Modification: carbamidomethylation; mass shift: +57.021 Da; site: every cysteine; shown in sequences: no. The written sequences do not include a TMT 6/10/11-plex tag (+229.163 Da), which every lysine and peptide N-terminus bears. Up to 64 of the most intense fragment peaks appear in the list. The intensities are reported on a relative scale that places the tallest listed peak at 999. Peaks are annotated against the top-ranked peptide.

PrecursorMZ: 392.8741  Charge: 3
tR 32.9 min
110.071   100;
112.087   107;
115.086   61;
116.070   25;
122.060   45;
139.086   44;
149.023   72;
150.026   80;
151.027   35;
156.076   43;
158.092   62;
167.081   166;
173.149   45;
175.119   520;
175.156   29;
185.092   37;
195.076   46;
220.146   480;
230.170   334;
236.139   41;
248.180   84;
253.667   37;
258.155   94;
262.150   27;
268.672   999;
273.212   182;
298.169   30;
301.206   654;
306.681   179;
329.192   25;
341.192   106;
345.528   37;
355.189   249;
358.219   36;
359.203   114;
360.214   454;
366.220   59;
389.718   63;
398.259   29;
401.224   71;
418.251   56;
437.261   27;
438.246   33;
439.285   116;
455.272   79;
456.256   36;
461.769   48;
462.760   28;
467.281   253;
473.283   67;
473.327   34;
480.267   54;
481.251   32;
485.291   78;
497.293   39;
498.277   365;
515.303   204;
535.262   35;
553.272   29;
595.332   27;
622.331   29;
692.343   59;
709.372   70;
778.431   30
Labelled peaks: 175.119 [y1 +R], 418.251 [y3 +SR], 515.303 [y4 +P], 258.155 [y4(2+)], 306.681 [y5(2+) +P], 301.206 [b1 +A], 398.259 [b2 +P], 158.092 [y1-17], 401.224 [y3-17], 497.293 [y4-18], 498.277 [y4-17], 595.332 [y5-17], 298.169 [y5-17(2+)], 341.192 [y6-98(2+)], 778.431 [y7-98], 389.718 [y7-98(2+)], 467.281 [b3-98], 273.212 [a1], 360.214 [parent-98(3+)], 167.081 [int. PS-18], 185.092 [int. PS], 438.246 [int. PPSR], 112.087 [imm. R-17], 230.170 [tag ion]
Ranking:
- APS(+79.97)PPSRR: firm, 99%
Elemental formula: C44[13C]4H83N15[15N]O16P
Monoisotopic mass: 1175.6015 Da
Bonds covered: 6 of 7
Protein: G protein-regulated inducer of neurite outgrowth 1 (GPRIN1, Q7Z2K8)
Taxon: Homo sapiens
Measured neutral mass: 1175.600 Da

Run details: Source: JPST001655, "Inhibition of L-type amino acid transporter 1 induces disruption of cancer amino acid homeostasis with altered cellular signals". The origin of the sample is Homo sapiens. Digestion enzyme: trypsin. These spectra were measured on Q Exactive.